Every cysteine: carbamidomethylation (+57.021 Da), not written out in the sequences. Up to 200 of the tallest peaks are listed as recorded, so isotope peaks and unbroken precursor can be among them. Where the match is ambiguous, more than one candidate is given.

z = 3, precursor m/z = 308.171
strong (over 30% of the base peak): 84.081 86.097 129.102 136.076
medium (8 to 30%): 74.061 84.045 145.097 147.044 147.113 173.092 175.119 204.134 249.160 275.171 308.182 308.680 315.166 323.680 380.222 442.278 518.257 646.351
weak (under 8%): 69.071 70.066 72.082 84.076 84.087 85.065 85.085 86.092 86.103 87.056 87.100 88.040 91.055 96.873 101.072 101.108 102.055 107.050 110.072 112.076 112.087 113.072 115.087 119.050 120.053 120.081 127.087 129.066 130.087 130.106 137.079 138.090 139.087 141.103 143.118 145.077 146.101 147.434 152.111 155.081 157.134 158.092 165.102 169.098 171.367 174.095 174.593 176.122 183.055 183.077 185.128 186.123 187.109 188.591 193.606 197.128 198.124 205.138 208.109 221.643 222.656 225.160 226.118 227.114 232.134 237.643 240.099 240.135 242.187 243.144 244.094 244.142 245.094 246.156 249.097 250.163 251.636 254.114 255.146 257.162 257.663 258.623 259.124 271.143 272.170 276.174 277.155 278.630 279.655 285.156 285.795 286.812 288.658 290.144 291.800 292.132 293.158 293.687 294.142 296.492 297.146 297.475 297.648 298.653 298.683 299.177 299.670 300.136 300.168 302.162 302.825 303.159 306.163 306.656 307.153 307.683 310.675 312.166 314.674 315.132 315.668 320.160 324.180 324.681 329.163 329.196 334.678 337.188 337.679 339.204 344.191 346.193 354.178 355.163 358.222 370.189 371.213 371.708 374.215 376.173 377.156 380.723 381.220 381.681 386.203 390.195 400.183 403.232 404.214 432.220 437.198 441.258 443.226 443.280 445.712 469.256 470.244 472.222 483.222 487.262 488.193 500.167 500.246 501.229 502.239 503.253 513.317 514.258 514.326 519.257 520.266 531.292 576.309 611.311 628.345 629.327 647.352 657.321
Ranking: {"YIKNEAGK": 0.99}
Elemental formula: C41H67N11O13
Calculated mass: 921.4920 Da
Backbone bonds with an ion: 7 of 7
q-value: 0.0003
Measured neutral mass: 921.491 Da
Residues whose order the peaks leave open: none
Annotation:
74.061 → y1^2
84.045 → Imm-E-H2O
84.081 → Imm-K-NH3
85.085 → Imm-K-NH3 M+1
86.097 → Imm-L/I
87.056 → Imm-N
87.100 → Imm-L/I M+1
101.072 → int(AG-CO)
101.108 → Imm-K
102.055 → Imm-E
129.066 → int(AG)
129.102 → y1-H2O
130.087 → y1-NH3
130.106 → y1-H2O M+1
136.076 → Imm-Y
137.079 → Imm-Y M+1
138.090 → y3^2
147.113 → y1
186.123 → y2-H2O
187.109 → y2-NH3
193.606 → y4-H2O^2
204.134 → y2
205.138 → y2 M+1
242.187 → int(IK)
243.144 → int(KN)
244.094 → int(NE)
249.160 → a2
250.163 → a2 M+1
251.636 → b4-NH3^2
257.162 → y3-H2O
275.171 → y3
276.174 → y3 M+1
277.155 → b2
314.674 → y6-H2O^2
315.132 → int(NEA)
315.166 → y6-NH3^2
315.668 → y6-NH3^2 M+1
323.680 → y6^2
324.180 → y6^2 M+1
324.681 → y6^2 M+2
371.213 → y7-H2O^2
371.708 → y7-NH3^2
380.222 → y7^2
380.723 → y7^2 M+1
386.203 → y4-H2O
404.214 → y4
443.226 → int(KNEA)
500.246 → y5-H2O
501.229 → y5-NH3
518.257 → y5
519.257 → y5 M+1
628.345 → y6-H2O
629.327 → y6-NH3
646.351 → y6
647.352 → y6 M+1

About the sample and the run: Sample conditions: organism: Synechococcus; treatment: cyanophage infection. Peptides were generated by digestion with trypsin. How were the spectra acquired? On Q Exactive, using HCD.